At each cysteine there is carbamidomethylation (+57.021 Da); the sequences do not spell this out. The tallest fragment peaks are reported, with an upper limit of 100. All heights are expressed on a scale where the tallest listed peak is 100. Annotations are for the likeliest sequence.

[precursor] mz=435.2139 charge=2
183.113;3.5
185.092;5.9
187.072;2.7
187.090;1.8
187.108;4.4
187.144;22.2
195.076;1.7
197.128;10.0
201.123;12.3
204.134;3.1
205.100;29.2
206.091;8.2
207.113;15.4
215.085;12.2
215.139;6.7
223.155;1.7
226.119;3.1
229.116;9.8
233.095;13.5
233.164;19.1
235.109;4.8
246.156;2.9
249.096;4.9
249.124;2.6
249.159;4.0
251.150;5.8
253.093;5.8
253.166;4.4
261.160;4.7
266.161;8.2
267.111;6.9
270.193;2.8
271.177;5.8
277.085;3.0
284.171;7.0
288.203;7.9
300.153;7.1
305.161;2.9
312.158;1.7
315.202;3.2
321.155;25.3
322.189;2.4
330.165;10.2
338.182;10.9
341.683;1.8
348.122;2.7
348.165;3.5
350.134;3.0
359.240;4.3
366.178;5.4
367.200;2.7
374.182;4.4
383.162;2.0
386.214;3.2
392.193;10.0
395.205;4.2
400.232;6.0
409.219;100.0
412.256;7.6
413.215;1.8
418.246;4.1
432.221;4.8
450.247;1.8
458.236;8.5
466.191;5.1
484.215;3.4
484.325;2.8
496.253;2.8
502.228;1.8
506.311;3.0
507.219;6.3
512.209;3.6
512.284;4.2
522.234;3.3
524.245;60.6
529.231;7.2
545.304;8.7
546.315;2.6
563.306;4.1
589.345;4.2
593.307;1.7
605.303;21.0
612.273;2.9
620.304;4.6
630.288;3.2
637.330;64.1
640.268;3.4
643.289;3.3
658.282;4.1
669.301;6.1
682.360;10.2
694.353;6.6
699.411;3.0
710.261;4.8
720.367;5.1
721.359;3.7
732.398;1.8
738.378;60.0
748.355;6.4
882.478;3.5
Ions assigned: {"187.07": "DA internal", "187.14": "TL-CO internal", "197.13": "TL-H2O internal", "201.12": "LD-CO internal", "205.10": "a(2)", "207.11": "AY-CO internal", "215.09": "b(2)-H2O", "215.14": "TL internal", "229.12": "LD internal", "233.10": "b(2)", "235.11": "AY internal", "300.15": "LDA internal", "312.16": "TLD-H2O internal", "321.16": "y(2)-NH3", "330.17": "TLD internal", "338.18": "y(2)", "350.13": "DAY internal", "392.19": "y(3)-NH3", "409.22": "y(3)", "507.22": "y(4)-NH3", "524.25": "y(4)", "620.30": "y(5)-NH3", "637.33": "y(5)", "720.37": "y(6)-H2O", "738.38": "y(6)"}
Leading candidate: MTLDAYR [99%]
Modifications: none
Formula: C37H60N10O12S
Calculated mass: 868.4113 Da
Organism: Leishmania mexicana
Stretches of unproven order: Y6-R7

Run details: Origin (species): Leishmania mexicana MHOM/GT/2001/U1103. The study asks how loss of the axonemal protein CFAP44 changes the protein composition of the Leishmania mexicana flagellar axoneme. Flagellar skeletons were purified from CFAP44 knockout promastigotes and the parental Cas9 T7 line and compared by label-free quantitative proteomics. Experimental condition: strain: MHOM/GT/2001/U1103 Cas9 T7; material: flagellar skeletons (axonemes) of promastigotes; genotype: parental (Cas9 T7); extract: detergent- and salt-insoluble flagellar skeleton fraction. The enzyme used for digestion was trypsin. For these measurements the instrument was Q Exactive and fragmentation was done by HCD.